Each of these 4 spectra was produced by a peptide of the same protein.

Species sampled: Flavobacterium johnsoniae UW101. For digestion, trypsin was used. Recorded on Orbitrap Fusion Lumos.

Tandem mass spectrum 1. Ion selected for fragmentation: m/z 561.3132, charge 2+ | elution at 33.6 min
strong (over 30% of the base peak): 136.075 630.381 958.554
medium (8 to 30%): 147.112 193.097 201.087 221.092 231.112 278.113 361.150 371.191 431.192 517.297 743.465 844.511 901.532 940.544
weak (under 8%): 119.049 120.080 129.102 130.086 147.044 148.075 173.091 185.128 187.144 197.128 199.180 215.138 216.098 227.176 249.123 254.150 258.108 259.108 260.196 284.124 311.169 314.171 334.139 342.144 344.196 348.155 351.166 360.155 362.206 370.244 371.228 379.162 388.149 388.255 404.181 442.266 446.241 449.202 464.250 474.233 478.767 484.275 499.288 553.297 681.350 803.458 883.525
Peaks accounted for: 147.11 is y1 +K, 260.20 is y2 +L, 388.26 is y3 +Q, 517.30 is y4 +E, 630.38 is y5 +L, 743.47 is y6 +I, 844.51 is y7 +T, 901.53 is y8 +G, 958.55 is y9 +G, 221.09 is b2 +YG, 278.11 is b3 +G, 379.16 is b4 +T, 129.10 is y1-H2O, 130.09 is y1-NH3, 370.24 is y3-H2O, 371.23 is y3-NH3, 499.29 is y4-H2O, 883.53 is y8-H2O, 442.27 is y8-H2O 2+, 940.54 is y9-H2O, 361.15 is b4-H2O, 474.23 is b5-H2O, 193.10 is a2, 351.17 is a4, 187.14 is int TI-CO, 197.13 is int TI-H2O, 199.18 is int IL-CO, 215.14 is int TI, 216.10 is int GGT, 227.18 is int IL, 258.11 is int EQ, 371.19 is int LEQ, 484.28 is int ILEQ, 136.08 is imm. Y
Proposed sequence: YGGTILEQLK (secure)

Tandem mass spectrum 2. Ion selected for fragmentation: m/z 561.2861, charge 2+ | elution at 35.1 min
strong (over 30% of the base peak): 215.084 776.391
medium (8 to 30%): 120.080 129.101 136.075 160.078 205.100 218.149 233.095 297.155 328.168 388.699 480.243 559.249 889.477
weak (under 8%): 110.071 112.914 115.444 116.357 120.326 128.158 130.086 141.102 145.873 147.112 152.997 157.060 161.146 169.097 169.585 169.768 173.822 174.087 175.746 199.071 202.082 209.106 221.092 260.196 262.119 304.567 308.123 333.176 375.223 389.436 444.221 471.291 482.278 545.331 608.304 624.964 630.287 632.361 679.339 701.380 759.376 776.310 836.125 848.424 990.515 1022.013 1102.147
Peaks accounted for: 147.11 is y1 +K, 218.15 is y2 +A, 333.18 is y3 +D, 480.24 is y4 +F, 608.30 is y5 +Q, 679.34 is y6 +A, 776.39 is y7 +P, 388.70 is y7 2+, 889.48 is y8 +I, 990.52 is y9 +T, 233.10 is b2 +MT, 129.10 is y1-H2O, 130.09 is y1-NH3, 215.08 is b2-H2O, 328.17 is b3-H2O, 205.10 is a2, 141.10 is int PA-CO, 169.10 is int PA, 297.16 is int PAQ, 444.22 is int PAQF, 559.25 is int PAQFD, 630.29 is int PAQFDA, 120.08 is imm. F
Proposed sequence: MTIPAQFDAK (secure)

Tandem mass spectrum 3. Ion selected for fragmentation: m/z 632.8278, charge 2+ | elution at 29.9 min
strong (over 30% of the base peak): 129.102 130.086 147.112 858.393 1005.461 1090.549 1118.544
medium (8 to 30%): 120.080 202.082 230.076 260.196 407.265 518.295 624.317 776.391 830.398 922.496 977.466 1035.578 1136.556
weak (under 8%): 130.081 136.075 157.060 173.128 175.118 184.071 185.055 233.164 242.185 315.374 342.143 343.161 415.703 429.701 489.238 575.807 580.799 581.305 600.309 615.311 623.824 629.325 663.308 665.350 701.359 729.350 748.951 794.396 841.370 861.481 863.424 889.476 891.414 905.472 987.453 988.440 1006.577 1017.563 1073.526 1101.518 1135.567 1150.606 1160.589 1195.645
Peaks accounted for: 147.11 is y1 +K, 260.20 is y2 +L, 407.27 is y3 +F, 665.35 is y5 +EE, 922.50 is y7 +TR, 1035.58 is y8 +L, 518.30 is y8 2+, 1150.61 is y9 +D, 575.81 is y9 2+, 230.08 is b2 +ND, 343.16 is b3 +L, 600.31 is b5 +TR, 729.35 is b6 +E, 858.39 is b7 +E, 429.70 is b7 2+, 1005.46 is b8 +F, 1118.54 is b9 +L, 129.10 is y1-H2O, 130.09 is y1-NH3, 242.19 is y2-H2O, 905.47 is y7-NH3, 1017.56 is y8-H2O, 841.37 is b7-NH3, 987.45 is b8-H2O, 988.44 is b8-NH3, 1101.52 is b9-NH3, 202.08 is a2, 701.36 is a6, 830.40 is a7, 977.47 is a8, 1090.55 is a9, 623.82 is parent-H2O 2+, 624.32 is parent-NH3 2+, 120.08 is imm. F
Proposed sequence: NDLTREEFLK (secure)

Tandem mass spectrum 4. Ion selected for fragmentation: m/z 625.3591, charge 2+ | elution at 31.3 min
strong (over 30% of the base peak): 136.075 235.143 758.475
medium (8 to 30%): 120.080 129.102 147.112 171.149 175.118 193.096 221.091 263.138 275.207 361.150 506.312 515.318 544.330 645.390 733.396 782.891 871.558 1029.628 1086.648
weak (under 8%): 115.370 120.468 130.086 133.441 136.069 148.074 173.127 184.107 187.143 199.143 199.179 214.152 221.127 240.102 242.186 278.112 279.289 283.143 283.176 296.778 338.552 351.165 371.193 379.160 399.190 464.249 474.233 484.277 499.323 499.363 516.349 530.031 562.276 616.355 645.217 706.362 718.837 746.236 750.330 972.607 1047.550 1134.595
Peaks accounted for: 147.11 is y1 +K, 275.21 is y2 +K, 516.35 is y4 +QL, 645.39 is y5 +E, 758.48 is y6 +L, 871.56 is y7 +I, 972.61 is y8 +T, 1029.63 is y9 +G, 515.32 is y9 2+, 1086.65 is y10 +G, 221.09 is b2 +YG, 278.11 is b3 +G, 379.16 is b4 +T, 129.10 is y1-H2O, 130.09 is y1-NH3, 499.32 is y4-NH3, 506.31 is y9-H2O 2+, 361.15 is b4-H2O, 474.23 is b5-H2O, 193.10 is a2, 351.17 is a4, 616.36 is parent-H2O 2+, 242.19 is int LK, 371.19 is int LEQ, 484.28 is int ILEQ, 136.08 is imm. Y
Proposed sequence: YGGTILEQLKK (secure)

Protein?
Valine--tRNA ligase (valS, A5FHM0).

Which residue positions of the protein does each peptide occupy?
MTIPAQFDAK (1-10), NDLTREEFLK (103-112), YGGTILEQLK (121-130), YGGTILEQLKK (121-131).

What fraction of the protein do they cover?
covered=31; length=877 residues; coverage=4%